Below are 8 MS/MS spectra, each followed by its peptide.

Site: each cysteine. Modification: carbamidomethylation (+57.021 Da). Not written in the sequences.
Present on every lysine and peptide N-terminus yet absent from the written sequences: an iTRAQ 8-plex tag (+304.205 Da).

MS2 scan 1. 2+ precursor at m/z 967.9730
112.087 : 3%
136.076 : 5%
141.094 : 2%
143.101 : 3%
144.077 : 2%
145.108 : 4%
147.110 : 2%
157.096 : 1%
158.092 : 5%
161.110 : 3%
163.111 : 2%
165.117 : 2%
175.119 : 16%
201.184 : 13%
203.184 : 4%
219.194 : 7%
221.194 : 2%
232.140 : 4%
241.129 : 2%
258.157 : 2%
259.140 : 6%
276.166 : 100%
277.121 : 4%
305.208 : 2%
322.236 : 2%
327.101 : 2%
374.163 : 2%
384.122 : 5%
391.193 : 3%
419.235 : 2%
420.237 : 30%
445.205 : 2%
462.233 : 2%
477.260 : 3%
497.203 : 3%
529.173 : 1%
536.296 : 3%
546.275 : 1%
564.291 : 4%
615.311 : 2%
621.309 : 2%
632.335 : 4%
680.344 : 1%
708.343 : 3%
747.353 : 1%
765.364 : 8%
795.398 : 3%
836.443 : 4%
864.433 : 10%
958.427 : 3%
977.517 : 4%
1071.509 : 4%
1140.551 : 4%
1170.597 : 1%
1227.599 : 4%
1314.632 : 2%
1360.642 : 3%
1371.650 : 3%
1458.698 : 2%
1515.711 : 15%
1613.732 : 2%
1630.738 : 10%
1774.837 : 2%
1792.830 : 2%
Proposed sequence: DGSGSGVLM(+31.99)YGLADTR
Est. probability: 90%
Elemental formula: C73[13C]7H131N22[15N]O30S
Identified fragments: 112.087: Imm-R-NH3; 136.076: Imm-Y; 157.096: GV internal; 158.092: y1-NH3; 175.119: y1; 258.157: y2-H2O; 259.140: y2-NH3; 276.166: y2; 277.121: LM(+31.99) internal; 327.101: M(+31.99)Y internal; 374.163: y3-NH3; 384.122: M(+31.99)YG internal; 391.193: y3; 420.237: b1; 445.205: y4-NH3; 462.233: y4; 477.260: b2; 497.203: LM(+31.99)YG internal; 536.296: a3; 546.275: b3-H2O; 564.291: b3; 615.311: y6-NH3; 621.309: b4; 632.335: y6; 708.343: b5; 747.353: b6-H2O; 765.364: b6; 795.398: y7; 836.443: a7; 864.433: b7; 958.427: y8; 977.517: b8; 1071.509: y9; 1140.551: b9; 1227.599: y11; 1314.632: y12; 1360.642: b11; 1371.650: y13; 1458.698: y14; 1515.711: y15

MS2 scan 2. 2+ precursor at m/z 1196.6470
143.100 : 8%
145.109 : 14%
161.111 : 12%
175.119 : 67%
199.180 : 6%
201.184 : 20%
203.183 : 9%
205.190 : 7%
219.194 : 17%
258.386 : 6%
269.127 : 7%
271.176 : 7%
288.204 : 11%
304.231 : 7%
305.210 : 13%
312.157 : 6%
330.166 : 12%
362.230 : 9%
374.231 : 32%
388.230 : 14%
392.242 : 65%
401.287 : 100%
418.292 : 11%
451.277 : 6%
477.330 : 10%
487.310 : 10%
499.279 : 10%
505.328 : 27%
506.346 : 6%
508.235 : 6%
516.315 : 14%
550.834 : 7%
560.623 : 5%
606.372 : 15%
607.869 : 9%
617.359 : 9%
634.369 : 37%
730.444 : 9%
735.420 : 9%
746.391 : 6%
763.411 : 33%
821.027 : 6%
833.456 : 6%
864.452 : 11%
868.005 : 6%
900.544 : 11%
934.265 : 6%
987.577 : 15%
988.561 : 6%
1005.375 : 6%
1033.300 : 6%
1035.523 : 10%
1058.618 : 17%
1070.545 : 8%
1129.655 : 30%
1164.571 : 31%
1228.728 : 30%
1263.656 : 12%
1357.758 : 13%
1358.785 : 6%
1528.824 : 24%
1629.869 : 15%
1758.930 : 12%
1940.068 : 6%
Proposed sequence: SLQ(+0.98)ETGNEVAASGILTDIIR
Est. probability: 99%
Elemental formula: C95[13C]7H174N27[15N]O37
Identified fragments: 175.119: y1; 271.176: y2-NH3; 288.204: y2; 305.210: whole tag; 312.157: LTD-H2O internal; 330.166: LTD internal; 392.242: b1; 401.287: y3; 477.330: a2; 487.310: b2-H2O; 499.279: y4-NH3; 505.328: b2; 516.315: y4; 606.372: a3; 617.359: y5; 634.369: b3; 730.444: y6; 735.420: a4; 746.391: b4-NH3; 763.411: b4; 864.452: b5; 900.544: y8; 987.577: y9; 1035.523: b7; 1058.618: y10; 1129.655: y11; 1164.571: b8; 1228.728: y12; 1263.656: b9; 1357.758: y13; 1528.824: y15; 1629.869: y16; 1758.930: y17

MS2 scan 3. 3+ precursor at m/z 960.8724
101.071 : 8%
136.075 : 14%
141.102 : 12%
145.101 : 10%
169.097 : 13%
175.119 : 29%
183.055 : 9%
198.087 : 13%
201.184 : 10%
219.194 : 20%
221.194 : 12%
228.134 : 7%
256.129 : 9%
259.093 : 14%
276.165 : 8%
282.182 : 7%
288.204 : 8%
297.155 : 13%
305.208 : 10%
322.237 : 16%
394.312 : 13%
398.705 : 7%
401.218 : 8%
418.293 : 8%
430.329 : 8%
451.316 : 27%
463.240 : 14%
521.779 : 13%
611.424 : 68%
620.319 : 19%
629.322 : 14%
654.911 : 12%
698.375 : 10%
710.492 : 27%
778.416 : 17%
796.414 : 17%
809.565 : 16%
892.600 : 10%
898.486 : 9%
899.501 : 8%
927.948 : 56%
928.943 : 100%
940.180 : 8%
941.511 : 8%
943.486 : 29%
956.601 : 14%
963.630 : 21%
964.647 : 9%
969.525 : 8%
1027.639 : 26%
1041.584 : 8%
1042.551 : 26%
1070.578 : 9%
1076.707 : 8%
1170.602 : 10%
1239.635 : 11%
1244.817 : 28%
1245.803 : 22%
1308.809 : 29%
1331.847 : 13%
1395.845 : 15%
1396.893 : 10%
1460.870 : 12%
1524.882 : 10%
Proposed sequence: M(+31.99)AGVTFVQSVESPALAM(+15.99)VVPLLLR
Est. probability: 85%
Elemental formula: C122[13C]7H218N31[15N]O37S2
Identified fragments: 101.071: Imm-Q; 175.119: y1; 228.134: AGV internal; 256.129: SPA internal; 282.182: PAL internal; 288.204: y2; 611.424: y5; 654.911: y12 2+; 710.492: y6; 778.416: b5-H2O; 796.414: b5; 809.565: y7; 892.600: y8-CH4SO; 943.486: b6; 956.601: y8; 963.630: y9-CH4SO; 1027.639: y9; 1042.551: b7; 1170.602: b8; 1239.635: b9-H2O; 1244.817: y12-CH4SO; 1308.809: y12; 1331.847: y13-CH4SO; 1395.845: y13; 1524.882: y14

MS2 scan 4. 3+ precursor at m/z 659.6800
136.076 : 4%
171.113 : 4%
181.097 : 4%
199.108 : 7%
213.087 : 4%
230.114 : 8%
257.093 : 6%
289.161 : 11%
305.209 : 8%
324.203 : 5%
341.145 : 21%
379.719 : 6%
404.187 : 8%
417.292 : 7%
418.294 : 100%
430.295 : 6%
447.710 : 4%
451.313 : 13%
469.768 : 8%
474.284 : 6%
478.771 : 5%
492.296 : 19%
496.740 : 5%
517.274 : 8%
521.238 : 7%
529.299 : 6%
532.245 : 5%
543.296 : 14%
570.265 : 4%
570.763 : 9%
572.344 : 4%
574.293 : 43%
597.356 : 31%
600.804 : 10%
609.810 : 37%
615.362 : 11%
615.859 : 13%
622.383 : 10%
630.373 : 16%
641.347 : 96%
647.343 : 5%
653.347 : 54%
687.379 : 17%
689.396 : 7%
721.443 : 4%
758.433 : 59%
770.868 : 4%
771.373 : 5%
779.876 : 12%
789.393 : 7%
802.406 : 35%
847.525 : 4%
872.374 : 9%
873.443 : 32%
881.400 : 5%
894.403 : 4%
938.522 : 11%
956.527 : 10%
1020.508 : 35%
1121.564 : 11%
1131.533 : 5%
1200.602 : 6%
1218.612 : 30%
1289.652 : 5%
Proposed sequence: IPDQPTFADLGLDNR with an M+1 precursor
Est. probability: 99%
Elemental formula: C80[13C]7H138N23[15N]O28
Identified fragments: 171.113: LG internal; 181.097: PT-H2O internal; 199.108: PT internal; 213.087: PD internal; 289.161: y2; 305.209: whole tag; 341.145: PDQ internal; 404.187: y3; 418.294: b1; 517.274: y4; 574.293: y5; 600.804: y11-H2O 2+; 609.810: y11 2+; 630.373: b3; 653.347: parent-H2O 3+; 687.379: y6; 758.433: b4; 770.868: y14-H2O 2+; 771.373: y14-NH3 2+; 779.876: y14 2+; 802.406: y7; 873.443: y8; 938.522: b6-H2O; 956.527: b6; 1020.508: y9; 1121.564: y10; 1200.602: y11-H2O; 1218.612: y11; 1289.652: b9

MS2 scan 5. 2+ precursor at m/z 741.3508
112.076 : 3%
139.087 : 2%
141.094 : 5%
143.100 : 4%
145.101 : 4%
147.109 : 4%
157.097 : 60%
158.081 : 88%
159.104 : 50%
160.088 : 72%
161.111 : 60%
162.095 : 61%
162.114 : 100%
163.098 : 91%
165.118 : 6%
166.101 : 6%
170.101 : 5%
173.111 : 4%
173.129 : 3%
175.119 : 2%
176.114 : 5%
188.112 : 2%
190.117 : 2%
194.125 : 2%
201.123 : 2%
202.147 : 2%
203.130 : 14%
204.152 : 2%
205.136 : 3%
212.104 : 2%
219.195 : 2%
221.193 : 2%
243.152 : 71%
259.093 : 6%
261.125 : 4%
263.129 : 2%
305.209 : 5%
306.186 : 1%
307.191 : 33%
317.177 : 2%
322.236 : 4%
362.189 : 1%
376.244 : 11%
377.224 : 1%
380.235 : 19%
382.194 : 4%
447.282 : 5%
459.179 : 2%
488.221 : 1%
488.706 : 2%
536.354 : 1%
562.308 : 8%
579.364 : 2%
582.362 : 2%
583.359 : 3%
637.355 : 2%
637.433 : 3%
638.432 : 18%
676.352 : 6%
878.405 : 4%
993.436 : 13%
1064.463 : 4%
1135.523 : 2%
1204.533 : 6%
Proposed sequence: AADNSDDAASIAG
Est. probability: 85%
Elemental formula: C52[13C]7H96N17[15N]O26
Identified fragments: 305.209: whole tag; 376.244: b1; 447.282: b2; 562.308: b3; 676.352: b4; 878.405: b6; 993.436: b7; 1064.463: b8; 1135.523: b9; 1204.533: b10-H2O

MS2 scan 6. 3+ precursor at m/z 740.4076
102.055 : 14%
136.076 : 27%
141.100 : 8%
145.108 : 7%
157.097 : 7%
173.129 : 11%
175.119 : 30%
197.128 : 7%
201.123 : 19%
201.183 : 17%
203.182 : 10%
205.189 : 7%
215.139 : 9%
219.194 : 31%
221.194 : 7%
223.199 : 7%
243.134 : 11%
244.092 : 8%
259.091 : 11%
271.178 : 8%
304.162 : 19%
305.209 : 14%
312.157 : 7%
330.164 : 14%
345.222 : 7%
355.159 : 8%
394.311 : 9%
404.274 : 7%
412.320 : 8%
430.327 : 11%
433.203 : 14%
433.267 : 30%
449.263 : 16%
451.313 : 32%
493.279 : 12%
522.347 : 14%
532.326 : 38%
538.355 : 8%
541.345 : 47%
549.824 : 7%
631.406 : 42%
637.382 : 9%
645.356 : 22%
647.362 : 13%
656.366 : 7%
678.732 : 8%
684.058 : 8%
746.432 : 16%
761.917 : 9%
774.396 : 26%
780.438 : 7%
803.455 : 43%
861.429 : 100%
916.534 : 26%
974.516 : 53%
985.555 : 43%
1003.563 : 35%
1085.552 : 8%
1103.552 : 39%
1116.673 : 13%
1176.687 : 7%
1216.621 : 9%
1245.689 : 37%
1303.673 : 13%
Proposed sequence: QVVN(+0.98)GLSLEISELVEER
Est. probability: 99%
Elemental formula: C89[13C]7H163N24[15N]O34
Identified fragments: 102.055: Imm-E; 173.129: LS-CO internal; 175.119: y1; 201.123: LS internal; 215.139: LE-CO internal; 243.134: LE internal; 259.091: EE internal; 304.162: y2; 305.209: whole tag; 312.157: SLE-H2O internal; 330.164: SLE internal; 433.203: y3; 433.267: b1; 631.406: b3; 645.356: y5; 746.432: b4; 774.396: y6; 803.455: b5; 861.429: y7; 916.534: b6; 974.516: y8; 985.555: b7-H2O; 1003.563: b7; 1085.552: y9-H2O; 1103.552: y9; 1116.673: b8; 1216.621: y10; 1245.689: b9; 1303.673: y11

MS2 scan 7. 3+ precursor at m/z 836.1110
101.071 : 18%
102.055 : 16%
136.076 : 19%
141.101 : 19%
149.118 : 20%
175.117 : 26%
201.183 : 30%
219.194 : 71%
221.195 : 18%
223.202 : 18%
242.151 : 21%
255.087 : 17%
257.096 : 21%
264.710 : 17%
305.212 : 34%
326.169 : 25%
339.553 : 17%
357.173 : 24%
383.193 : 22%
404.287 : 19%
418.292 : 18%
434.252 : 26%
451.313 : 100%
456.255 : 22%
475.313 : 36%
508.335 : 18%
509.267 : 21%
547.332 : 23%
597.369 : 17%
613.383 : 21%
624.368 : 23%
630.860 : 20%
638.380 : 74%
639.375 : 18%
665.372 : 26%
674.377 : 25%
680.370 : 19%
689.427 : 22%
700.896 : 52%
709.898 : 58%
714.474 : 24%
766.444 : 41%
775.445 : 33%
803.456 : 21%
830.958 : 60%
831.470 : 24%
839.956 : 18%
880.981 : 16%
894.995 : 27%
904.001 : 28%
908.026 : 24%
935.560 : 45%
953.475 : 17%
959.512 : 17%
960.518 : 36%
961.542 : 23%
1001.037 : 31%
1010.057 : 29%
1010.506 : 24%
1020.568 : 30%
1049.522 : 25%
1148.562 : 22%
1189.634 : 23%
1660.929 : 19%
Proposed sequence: RLDFVPEVSALEQETIQID
Est. probability: 99%
Elemental formula: C104[13C]7H180N27[15N]O37
Identified fragments: 101.071: Imm-Q; 102.055: Imm-E; 305.212: whole tag; 326.169: VPE internal; 357.173: y3-H2O; 630.860: b8 2+; 665.372: b9-H2O 2+; 674.377: b9 2+; 689.427: b3; 700.896: b10-H2O 2+; 709.898: b10 2+; 766.444: b11 2+; 830.958: b12 2+; 894.995: b13 2+; 935.560: b5; 959.512: b14 2+; 1001.037: b15-H2O 2+; 1010.057: b15 2+; 1660.929: b12

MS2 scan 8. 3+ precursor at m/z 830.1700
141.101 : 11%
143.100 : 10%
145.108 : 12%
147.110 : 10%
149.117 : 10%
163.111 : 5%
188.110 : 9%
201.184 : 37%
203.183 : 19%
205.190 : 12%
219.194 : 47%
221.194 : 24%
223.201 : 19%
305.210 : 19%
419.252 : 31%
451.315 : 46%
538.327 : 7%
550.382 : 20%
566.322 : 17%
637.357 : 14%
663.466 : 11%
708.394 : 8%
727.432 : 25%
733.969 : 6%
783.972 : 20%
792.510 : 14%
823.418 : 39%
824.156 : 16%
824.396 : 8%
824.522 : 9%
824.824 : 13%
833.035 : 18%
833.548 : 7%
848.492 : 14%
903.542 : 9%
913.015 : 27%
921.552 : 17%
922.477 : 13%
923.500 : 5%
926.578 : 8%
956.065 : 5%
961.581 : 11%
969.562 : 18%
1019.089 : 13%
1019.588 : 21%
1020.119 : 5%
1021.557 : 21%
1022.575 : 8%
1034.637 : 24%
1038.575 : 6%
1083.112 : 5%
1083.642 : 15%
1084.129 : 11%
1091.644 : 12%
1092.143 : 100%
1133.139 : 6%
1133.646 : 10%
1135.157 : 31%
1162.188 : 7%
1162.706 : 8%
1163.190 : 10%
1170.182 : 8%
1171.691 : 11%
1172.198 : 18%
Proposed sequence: NFAADVVKLEEIVK with an M+1 precursor
Est. probability: 99%
Elemental formula: C93[13C]21H191N26[15N]3O31
Identified fragments: 305.210: whole tag; 419.252: b1; 451.315: y1; 538.327: a2; 550.382: y2; 566.322: b2; 637.357: b3; 663.466: y3; 708.394: b4; 727.432: b8 2+; 733.969: y7 2+; 783.972: b9 2+; 792.510: y4; 823.418: b5; 824.156: parent-NH3 3+; 824.522: y9-NH3 2+; 833.035: y9 2+; 848.492: b10 2+; 903.542: y5-H2O; 913.015: b11 2+; 921.552: y5; 922.477: b6; 961.581: y12 2+; 969.562: b12 2+; 1019.089: b13 2+; 1019.588: b13 2+ isotope; 1021.557: b7; 1034.637: y6

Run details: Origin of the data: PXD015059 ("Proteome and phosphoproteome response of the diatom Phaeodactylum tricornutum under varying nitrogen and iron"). Sample from Phaeodactylum tricornutum. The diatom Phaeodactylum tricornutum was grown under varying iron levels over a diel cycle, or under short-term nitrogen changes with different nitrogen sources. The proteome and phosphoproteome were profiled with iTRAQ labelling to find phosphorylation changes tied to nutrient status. The protein sample was treated with trypsin for digestion. Recorded on LTQ Orbitrap Velos.